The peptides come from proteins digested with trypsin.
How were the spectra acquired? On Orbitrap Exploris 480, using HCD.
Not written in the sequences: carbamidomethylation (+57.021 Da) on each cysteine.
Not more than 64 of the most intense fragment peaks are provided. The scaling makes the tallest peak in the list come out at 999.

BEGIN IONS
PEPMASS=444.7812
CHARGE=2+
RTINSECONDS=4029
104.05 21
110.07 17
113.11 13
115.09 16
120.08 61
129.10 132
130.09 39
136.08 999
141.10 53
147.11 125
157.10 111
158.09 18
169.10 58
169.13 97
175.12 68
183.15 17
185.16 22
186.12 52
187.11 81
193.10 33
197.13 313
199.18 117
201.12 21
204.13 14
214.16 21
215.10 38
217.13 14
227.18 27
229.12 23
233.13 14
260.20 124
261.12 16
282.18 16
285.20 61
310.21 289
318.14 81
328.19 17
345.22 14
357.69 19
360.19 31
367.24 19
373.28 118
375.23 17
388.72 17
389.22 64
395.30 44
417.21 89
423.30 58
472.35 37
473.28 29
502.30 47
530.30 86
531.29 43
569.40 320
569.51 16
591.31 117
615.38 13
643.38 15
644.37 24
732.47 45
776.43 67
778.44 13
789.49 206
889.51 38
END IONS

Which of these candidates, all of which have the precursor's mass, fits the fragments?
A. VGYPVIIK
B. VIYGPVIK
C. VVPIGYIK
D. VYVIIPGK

A.

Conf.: 0.99
Peak identities:
- 129.10: a2+
- 130.09: y1-NH3+
- 136.08: immonium Y
- 147.11: y1+
- 157.10: b2+
- 169.13: PV-CO internal
- 197.13: PV internal
- 199.18: II-CO internal
- 227.18: II internal
- 233.13: YP-CO internal
- 260.20: y2+
- 261.12: YP internal
- 285.20: y5++
- 310.21: PVI internal
- 318.14: GYP internal
- 360.19: YPV internal
- 373.28: y3+
- 389.22: a4+
- 417.21: b4+
- 472.35: y4+
- 473.28: YPVI internal
- 569.40: y5+
- 732.47: y6+
- 789.49: y7+